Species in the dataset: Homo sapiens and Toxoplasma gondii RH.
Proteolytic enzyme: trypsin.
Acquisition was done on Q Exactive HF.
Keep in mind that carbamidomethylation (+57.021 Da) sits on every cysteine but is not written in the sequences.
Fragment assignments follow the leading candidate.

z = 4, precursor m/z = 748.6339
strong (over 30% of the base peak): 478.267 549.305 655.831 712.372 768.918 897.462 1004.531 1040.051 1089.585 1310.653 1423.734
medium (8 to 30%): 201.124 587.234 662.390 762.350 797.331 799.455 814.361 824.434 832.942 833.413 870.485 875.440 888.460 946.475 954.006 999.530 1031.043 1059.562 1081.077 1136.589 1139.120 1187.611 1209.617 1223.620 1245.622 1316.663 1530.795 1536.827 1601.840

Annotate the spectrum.
478.267 -> y_4, 549.305 -> y_5, 662.390 -> y_6, 799.455 -> y_7, 870.485 -> y_8, 999.530 -> y_9, 1136.589 -> y_10, 1223.620 -> y_11, 1310.653 -> y_12, 655.831 -> y_12++, 1423.734 -> y_13, 712.372 -> y_13++, 1536.827 -> y_14, 768.918 -> y_14++, 832.942 -> y_15++, 897.462 -> y_16++, 954.006 -> y_17++, 1004.531 -> y_18++, 1040.051 -> y_19++, 1089.585 -> y_20++, 1139.120 -> y_21++, 587.234 -> b_5, 814.361 -> b_7, 824.434 -> y_15-NH3++, 888.460 -> y_16-H2O++, 1031.043 -> y_19-H2O++, 1081.077 -> y_20-NH3++, 797.331 -> b_7-NH3, 201.124 -> a_2

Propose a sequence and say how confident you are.
DIDNEQVVATIEQLISSHEAHIAPYAK
Reliability: 99%

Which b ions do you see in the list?
b5 and b7.